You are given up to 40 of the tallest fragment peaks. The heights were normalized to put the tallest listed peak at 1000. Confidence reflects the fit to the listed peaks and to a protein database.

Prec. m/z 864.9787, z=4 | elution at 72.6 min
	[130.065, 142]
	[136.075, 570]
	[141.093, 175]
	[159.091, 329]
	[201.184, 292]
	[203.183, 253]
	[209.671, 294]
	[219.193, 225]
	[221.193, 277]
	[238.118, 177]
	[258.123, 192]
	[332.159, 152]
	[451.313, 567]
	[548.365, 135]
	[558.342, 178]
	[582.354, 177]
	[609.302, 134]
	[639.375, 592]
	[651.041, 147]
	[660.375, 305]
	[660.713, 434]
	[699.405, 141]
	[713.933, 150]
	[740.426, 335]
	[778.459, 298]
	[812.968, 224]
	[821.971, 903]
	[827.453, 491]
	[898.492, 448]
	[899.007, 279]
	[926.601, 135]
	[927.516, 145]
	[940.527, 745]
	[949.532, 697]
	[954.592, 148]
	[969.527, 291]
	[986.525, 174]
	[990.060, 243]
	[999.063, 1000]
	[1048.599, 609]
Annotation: 451.313 y1, 582.354 y2, 639.375 y3, 740.426 y4, 827.453 y5, 898.492 y6, 969.527 y7, 558.342 b8++, 713.933 b11++, 778.459 b12++, 821.971 b13++, 899.007 b15++, 949.532 b16++, 999.063 b17++, 1048.599 b18++, 812.968 b13-H2O++, 940.527 b16-H2O++, 990.060 b17-H2O++, 136.075 imm Y
Suggested sequence: (+304.21)-GLNIGSLRPTIESPGTVVYSAAAASTGMK(+304.21)
Assignment confidence: confident
Mods: an iTRAQ 8-plex tag on the N-terminus and an iTRAQ 8-plex tag on K29; Precursor mass error: -1.5 ppm; Share of listed intensity explained: 67%; Bonds covered: 15 of 28; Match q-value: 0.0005; Neutral mass: 3455.886 Da; Residues the ladder does not order: G1-R8, P9-I11, P14-G15, Y19-A22

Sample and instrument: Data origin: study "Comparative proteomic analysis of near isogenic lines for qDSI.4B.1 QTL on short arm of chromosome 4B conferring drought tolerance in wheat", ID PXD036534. Sample: Triticum aestivum. The sample: strain: near-isogenic line pair qDSI.4B.1-8; material: flag leaf; time: 7 days after anthesis; fraction: 8. Enzymatic digestion was performed using trypsin. Instrument for these spectra: Q Exactive HF.